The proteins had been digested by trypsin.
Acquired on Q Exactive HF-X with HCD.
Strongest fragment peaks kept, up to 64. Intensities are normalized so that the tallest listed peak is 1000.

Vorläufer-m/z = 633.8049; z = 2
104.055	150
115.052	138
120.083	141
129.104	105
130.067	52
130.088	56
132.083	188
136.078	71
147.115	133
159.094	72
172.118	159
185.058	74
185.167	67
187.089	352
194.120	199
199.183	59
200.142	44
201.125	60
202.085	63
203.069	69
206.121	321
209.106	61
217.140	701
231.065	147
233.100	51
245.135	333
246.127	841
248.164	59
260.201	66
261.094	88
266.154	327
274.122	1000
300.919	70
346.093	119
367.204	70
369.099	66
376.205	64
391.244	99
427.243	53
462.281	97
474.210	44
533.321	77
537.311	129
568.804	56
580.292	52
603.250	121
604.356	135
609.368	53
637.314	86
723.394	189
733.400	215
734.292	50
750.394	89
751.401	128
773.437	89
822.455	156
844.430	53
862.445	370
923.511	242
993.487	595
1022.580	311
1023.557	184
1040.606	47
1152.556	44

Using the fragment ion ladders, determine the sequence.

Precursor m/z 633.8049, charge 2+, neutral mass 1265.595 Da.

The y series goes from the C-terminus, and its starting value is water plus a proton (19.018):
y1 147.115: +128.097 = K
y2 260.201: +113.086 = L/I
y3 391.244: +131.043 = M
y4 462.281: +71.037 = A
y5 533.321: +71.040 = A
y6 604.356: +71.035 = A
y7 733.400: +129.044 = E
y8 862.445: +129.045 = E
y9 993.487: +131.042 = M
Last y ion to MH+: 273.12 = possibly C(+57.02) + L/I, or S + W

b series read N-terminus first; origin at a proton (1.007):
b2 274.122: +273.115 = possibly C(+57.02) + L/I, or S + W
b? 734.292: +460.170 = a gap, not read here

From these steps alone: <273.115>MEEAAAMLK. Each L may be isoleucine.

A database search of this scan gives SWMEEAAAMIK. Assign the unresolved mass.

SW accounts for the 273.115 gap (calc. 273.111).
The whole peptide comes to 1265.578 Da, against 1265.595 measured.

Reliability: 0.99
Interpreted peaks: imm(M) 104.055 | y1-H2O+ 129.104 | y1-NH3+ 130.088 | y1+ 147.115 | imm(W) 159.094 | a2+ 246.127 | y2+ 260.201 | b2+ 274.122 | y7++ 367.204 | y3+ 391.244 | y4+ 462.281 | y5+ 533.321 | y6+ 604.356 | y7+ 733.400 | b6+ 734.292 | y8-H2O+ 844.430 | y8+ 862.445 | y9+ 993.487
Further peaks fit a co-eluting peptide: MIVTVWGLGYK, 2+, precursor 633.86. Ions: b2+ 245.135 | y5+ 537.311 | y6+ 723.394 | y8+ 923.511 | y9+ 1022.580